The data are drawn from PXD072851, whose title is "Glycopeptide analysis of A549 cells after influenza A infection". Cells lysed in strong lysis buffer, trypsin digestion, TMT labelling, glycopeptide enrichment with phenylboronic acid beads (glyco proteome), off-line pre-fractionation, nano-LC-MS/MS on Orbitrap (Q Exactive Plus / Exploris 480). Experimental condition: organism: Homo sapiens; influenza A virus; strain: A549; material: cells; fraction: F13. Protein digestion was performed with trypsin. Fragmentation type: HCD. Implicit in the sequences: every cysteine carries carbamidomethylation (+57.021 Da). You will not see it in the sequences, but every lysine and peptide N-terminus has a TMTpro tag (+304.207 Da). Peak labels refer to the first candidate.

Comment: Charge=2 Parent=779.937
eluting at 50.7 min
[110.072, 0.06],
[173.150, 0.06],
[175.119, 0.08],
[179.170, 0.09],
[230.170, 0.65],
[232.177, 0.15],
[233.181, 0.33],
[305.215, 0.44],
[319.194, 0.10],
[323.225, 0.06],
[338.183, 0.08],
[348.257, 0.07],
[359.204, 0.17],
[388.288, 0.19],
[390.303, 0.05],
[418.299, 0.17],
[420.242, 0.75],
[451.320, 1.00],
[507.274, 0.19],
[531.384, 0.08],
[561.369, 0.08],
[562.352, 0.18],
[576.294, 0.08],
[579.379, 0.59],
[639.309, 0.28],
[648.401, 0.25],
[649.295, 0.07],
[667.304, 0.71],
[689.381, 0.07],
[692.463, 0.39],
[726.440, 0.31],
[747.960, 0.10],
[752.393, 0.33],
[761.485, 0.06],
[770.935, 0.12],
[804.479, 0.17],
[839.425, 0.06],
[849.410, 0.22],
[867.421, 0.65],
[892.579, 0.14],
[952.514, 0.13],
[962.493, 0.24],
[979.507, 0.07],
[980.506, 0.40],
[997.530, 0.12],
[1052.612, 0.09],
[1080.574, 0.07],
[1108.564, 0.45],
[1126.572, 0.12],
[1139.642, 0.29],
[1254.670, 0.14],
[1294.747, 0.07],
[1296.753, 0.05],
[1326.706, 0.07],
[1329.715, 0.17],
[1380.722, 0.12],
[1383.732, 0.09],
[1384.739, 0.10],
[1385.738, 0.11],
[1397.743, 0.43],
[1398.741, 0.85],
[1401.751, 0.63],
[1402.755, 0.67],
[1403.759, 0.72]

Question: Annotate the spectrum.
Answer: 451.320 y1, 420.242 b1, 667.304 b3, 867.421 b5, 579.379 y2, 1108.564 b7, 305.215 whole tag, 980.506 b6, 692.463 y3, 1139.642 y7, 639.309 a3, 962.493 b6-H2O, 849.410 b5-H2O, 507.274 b2, 562.352 y2-NH3, 892.579 y5, 952.514 a6, 770.935 precursor-H2O++, 1052.612 y6, 561.369 y2-H2O, 1080.574 a7, 649.295 b3-H2O, 839.425 a5, 761.485 y4-H2O

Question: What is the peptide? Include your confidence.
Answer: DSCISLQK - 90%

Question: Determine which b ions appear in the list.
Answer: b1, b2, b3, b5, b6 and b7.

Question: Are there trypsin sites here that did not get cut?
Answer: Zero.